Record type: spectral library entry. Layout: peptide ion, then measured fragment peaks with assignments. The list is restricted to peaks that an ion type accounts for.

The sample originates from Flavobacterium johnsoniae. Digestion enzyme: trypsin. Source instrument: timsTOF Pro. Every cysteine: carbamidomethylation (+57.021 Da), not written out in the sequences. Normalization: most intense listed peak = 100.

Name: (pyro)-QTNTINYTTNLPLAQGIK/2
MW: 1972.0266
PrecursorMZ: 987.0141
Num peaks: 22
410.17 54 b4-H2O+
428.18 23 b4+
445.28 19 y4+
516.32 10 y5+
523.25 37 b5-H2O+
541.26 49 b5+
580.35 8 internal PLAQGI
629.40 5 y6+
637.30 7 b6-H2O+
726.45 100 y7+
764.93 6 y14-NH3++
815.44 6 y15-NH3++
818.38 65 b7+
919.42 16 b8+
953.58 22 y9+
1036.60 7 y10-H2O+
1054.64 11 y10+
1155.66 18 y11+
1230.59 5 b11-NH3+
1247.61 17 b11+
1318.73 15 y12+
1432.76 7 y13+
Estimated probability: 99%

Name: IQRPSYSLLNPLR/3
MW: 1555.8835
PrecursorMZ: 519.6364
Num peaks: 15
385.25 16 y3+
407.72 8 b7-H2O++
416.71 8 b7++
464.26 38 b8-H2O++
473.25 17 b8++
499.30 100 y4+
612.39 75 y5+
649.86 10 y11-NH3++
658.38 32 y11++
725.47 15 y6+
745.39 18 b6+
832.43 67 b7+
945.51 64 b8+
1058.59 8 b9+
1443.80 60 y12+
Estimated probability: 99%